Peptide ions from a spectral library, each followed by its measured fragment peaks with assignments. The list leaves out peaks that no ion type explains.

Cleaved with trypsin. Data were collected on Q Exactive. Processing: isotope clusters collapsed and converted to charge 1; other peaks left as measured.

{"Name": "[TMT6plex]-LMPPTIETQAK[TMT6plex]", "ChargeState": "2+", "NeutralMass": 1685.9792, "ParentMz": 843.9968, "mz": [171.113, 181.097, 199.108, 230.170, 278.150, 296.160, 315.259, 343.254, 376.276, 409.244, 441.234, 446.300, 447.313, 474.294, 538.287, 558.345, 571.347, 575.371, 639.335, 676.419, 769.448, 787.451, 805.462, 882.531, 918.545, 1011.576, 1019.593, 1098.636, 1116.646, 1195.688, 1196.674, 1213.699, 1344.740, 1686.986], "I": [2, 3, 3, 81, 3, 7, 41, 100, 23, 6, 3, 18, 19, 64, 11, 4, 3, 11, 3, 23, 4, 3, 15, 2, 7, 2, 6, 1, 20, 2, 2, 60, 6, 13], "assignment": ["int PT-CO", "int PT-H2O", "int PT", "whole tag", "int PPT-H2O", "int PPT", "a1", "b1", "y1", "int PPTI", "int PTIE", "a2", "y2", "b2", "int PPTIE", "y3-NH3", "b3", "y3", "int PPTIET", "y4", "b5", "y5-H2O", "y5", "b6", "y6", "b7", "y7", "y8-H2O", "y8", "y9-H2O", "y9-NH3", "y9", "y10", "precursor"]}
Conf.: near certain, 99%